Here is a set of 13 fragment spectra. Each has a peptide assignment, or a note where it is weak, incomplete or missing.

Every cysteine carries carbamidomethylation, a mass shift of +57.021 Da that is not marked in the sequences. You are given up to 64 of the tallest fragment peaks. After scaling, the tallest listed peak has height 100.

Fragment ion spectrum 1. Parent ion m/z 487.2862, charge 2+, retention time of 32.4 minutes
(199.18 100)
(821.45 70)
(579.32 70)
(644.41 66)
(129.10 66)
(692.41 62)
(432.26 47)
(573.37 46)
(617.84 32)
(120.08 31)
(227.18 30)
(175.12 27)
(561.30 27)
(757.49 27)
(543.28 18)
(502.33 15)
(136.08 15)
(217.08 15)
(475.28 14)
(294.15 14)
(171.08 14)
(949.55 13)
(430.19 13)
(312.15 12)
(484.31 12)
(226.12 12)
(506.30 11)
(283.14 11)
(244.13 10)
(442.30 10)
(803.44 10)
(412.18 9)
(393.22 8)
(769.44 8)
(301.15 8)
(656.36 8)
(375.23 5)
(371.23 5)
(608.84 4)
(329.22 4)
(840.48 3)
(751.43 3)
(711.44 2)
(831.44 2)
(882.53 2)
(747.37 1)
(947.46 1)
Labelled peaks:
* 175.12 = y1 +R
* 432.26 = y4 +SGL
* 644.41 = y6 +VI
* 757.49 = y7 +L
* 217.08 = b2 +ES
* 312.15 = b3-H2O
Putative peptide: ESLVISGLR
Assignment confidence: 0.65
Other candidates: something unlisted (prob. 0.35)

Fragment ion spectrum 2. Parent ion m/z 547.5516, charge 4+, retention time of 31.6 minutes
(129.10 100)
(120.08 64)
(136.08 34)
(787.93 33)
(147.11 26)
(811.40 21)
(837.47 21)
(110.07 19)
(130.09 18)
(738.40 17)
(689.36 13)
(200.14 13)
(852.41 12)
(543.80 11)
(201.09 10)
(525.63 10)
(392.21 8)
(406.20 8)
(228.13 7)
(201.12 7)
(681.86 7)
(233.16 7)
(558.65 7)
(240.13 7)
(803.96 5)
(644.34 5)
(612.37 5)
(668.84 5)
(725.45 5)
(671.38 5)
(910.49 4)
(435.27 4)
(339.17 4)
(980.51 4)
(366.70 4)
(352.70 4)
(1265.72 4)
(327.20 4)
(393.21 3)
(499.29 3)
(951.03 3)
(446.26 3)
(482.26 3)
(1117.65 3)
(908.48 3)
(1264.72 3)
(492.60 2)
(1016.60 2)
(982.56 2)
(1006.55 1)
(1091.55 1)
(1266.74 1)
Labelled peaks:
* 435.27 = y3 +IFR
* 446.26 = y8^2+
* 681.86 = y12^2+
* 738.40 = y13^2+ +L
* 492.60 = y13^3+
* 787.93 = y14^2+ +V
* 525.63 = y14^3+
* 837.47 = y15^2+ +V
* 558.65 = y15^3+
* 951.03 = y17^2+ +NL
* 1006.55 = y18-NH3^2+
* 327.20 = int. NLV
* 120.08 = F immonium
Putative peptide: ASQNLVVLAREDAGAEKIFR
Assignment confidence: 0.90
PTMs: none; Formula: C95H159N29O30; Calculated mass: 2186.1808 Da; Error: -1.6 ppm; Bond coverage: 7 of 19; Source protein: Protein unc-45 homolog A (UNC45A, Q9H3U1)

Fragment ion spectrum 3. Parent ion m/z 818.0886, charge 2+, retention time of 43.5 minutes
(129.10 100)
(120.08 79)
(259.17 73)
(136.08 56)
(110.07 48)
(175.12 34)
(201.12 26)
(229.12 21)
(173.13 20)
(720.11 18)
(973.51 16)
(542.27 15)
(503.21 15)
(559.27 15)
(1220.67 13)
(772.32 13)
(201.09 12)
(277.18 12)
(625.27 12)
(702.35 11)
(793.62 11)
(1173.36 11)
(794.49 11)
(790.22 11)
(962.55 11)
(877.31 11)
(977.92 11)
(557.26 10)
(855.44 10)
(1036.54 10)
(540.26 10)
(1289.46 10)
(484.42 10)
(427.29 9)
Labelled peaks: none
Putative peptide: no reliable match

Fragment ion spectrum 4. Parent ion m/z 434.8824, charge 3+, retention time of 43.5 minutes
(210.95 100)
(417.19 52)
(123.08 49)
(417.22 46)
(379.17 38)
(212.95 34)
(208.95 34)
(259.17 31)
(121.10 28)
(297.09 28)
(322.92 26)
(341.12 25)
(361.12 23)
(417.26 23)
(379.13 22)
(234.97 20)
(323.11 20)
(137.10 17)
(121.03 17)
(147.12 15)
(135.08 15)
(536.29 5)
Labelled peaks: none
Putative peptide: no confident match

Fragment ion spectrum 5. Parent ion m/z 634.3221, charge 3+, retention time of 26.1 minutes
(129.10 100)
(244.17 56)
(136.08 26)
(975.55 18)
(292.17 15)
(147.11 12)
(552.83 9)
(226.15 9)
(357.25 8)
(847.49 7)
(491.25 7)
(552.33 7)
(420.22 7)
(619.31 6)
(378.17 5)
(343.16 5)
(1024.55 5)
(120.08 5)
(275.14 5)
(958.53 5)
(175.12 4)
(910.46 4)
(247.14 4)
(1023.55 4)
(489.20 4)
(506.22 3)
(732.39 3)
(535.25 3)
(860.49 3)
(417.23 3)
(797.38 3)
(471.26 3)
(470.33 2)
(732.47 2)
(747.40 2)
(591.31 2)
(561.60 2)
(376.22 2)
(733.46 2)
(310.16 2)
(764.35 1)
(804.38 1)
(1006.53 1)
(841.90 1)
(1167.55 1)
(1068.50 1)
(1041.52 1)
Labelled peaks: none
Putative peptide: no reliable match

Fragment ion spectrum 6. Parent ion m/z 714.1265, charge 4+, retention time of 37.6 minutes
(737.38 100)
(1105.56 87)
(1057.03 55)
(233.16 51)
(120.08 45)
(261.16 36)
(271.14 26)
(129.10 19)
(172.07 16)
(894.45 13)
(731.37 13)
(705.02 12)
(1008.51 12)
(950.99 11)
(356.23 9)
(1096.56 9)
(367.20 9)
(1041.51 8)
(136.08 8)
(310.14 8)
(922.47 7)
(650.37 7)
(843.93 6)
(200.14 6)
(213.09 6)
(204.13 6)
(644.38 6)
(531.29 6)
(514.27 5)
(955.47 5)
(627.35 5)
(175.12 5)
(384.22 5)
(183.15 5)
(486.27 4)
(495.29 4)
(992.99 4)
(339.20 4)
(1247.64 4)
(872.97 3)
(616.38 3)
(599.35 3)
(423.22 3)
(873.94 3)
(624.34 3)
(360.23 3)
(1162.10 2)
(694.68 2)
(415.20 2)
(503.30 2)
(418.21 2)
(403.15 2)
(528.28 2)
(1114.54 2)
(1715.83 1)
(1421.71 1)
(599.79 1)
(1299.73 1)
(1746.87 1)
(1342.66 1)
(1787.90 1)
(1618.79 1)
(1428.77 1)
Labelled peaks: none
Putative peptide: none found

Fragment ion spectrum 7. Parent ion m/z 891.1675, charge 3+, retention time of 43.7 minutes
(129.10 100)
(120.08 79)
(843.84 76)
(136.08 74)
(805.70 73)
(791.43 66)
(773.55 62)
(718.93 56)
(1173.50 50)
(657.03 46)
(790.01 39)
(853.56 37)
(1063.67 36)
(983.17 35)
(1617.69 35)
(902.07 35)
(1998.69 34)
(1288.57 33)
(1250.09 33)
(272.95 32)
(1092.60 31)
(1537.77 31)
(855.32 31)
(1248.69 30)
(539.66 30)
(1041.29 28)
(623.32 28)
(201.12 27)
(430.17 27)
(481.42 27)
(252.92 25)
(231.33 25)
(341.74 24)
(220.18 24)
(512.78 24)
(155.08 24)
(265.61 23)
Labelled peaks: none
Putative peptide: none found

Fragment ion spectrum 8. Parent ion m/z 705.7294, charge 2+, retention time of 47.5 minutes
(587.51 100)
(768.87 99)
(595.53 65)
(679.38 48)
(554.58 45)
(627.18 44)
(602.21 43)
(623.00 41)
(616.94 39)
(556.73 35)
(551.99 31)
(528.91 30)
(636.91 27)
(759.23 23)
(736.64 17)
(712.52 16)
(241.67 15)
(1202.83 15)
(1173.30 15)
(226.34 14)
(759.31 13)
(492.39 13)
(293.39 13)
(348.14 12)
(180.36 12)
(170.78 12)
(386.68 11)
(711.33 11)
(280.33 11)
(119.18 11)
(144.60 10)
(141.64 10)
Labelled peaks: none
Putative peptide: none found

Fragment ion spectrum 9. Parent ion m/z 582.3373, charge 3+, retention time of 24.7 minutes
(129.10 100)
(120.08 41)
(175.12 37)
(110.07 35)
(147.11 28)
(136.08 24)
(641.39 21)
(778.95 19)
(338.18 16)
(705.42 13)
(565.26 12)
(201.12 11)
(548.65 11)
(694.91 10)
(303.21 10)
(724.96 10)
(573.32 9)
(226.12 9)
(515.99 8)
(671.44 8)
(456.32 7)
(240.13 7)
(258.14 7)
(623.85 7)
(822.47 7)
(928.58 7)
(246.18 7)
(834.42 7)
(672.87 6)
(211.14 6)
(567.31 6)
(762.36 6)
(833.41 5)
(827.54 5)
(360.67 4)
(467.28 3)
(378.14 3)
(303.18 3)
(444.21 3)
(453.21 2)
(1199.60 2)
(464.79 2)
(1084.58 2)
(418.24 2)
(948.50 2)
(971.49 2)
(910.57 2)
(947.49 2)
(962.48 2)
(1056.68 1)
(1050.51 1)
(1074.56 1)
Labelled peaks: none
Putative peptide: unknown

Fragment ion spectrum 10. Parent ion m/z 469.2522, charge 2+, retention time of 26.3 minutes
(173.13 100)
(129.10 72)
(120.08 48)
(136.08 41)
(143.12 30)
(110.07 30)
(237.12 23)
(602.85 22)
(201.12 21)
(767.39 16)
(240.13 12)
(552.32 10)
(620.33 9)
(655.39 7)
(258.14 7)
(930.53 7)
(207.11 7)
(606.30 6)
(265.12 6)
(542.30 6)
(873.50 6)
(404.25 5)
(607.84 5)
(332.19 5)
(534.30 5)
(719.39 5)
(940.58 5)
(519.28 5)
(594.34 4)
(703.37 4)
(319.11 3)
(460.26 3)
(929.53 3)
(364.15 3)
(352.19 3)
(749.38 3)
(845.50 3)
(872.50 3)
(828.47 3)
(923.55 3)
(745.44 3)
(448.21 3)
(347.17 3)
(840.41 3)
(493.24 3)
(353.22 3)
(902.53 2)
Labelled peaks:
* 404.25 = y4
* 519.28 = y5 +D
* 620.33 = y6 +T
* 767.39 = y7 +F
* 129.10 = y1-H2O
* 749.38 = y7-H2O
* 143.12 = a2
* 240.13 = int. LGS-H2O
* 258.14 = int. LGS
* 364.15 = int. FTD
* 120.08 = F immonium
Putative peptide: AVFTDLGSK
Assignment confidence: 0.85
Other candidates: something unlisted (prob. 0.15)
PTMs: none; Formula: C42H68N10O14; Calculated mass: 936.4916 Da; Error: -1.9 ppm; Bond coverage: 4 of 8; Source protein: Dedicator of cytokinesis protein 1 (DOCK1, Q14185)

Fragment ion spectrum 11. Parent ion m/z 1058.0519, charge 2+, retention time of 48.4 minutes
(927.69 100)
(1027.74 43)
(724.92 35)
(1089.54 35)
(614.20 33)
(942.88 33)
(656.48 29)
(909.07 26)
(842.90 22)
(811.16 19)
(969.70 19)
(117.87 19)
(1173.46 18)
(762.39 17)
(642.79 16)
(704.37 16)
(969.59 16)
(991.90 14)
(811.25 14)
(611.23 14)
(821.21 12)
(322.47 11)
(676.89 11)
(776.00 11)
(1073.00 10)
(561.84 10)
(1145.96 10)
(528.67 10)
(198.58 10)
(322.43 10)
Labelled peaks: none
Putative peptide: unassigned

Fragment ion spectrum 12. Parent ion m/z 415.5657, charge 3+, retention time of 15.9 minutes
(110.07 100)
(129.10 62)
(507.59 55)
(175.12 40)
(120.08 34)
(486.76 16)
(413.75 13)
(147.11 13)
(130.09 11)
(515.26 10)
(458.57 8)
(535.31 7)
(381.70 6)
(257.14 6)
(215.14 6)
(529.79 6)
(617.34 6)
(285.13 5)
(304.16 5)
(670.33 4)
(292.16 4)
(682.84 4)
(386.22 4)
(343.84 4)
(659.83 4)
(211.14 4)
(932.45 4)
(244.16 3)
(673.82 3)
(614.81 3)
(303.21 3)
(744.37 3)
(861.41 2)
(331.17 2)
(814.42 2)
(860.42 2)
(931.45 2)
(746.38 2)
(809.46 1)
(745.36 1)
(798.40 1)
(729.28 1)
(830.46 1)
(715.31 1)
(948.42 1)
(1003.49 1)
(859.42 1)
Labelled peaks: none
Putative peptide: unassigned

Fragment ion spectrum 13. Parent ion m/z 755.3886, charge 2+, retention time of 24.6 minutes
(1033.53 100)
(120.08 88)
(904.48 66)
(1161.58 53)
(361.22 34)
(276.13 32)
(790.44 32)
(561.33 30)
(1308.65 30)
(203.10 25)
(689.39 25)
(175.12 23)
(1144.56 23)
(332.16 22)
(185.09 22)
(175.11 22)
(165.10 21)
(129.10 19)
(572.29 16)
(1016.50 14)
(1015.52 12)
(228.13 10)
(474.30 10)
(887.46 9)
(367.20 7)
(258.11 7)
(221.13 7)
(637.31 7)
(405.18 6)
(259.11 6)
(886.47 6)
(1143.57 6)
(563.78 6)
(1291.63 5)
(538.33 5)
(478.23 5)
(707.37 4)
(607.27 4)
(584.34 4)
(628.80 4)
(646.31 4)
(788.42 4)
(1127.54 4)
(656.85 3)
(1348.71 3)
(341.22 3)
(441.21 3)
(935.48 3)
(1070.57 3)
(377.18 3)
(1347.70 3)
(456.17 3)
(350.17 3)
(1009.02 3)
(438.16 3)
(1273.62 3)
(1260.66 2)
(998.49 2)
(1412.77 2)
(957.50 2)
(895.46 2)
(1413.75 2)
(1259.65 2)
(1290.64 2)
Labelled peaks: none
Putative peptide: not identified

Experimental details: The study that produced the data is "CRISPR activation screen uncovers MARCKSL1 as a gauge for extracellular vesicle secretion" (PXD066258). The sample originates from Homo sapiens. The study asks how cells balance plasma membrane budding and late endosome fusion in extracellular vesicle release, following up a CRISPRa screen that identified MARCKSL1 as a regulator of CD63 surface display. These runs are gel bands from TurboID proximity biotinylation pull-downs used to find MARCKSL1 interaction partners in human cells. Digestion was done with trypsin. Fragmentation = HCD.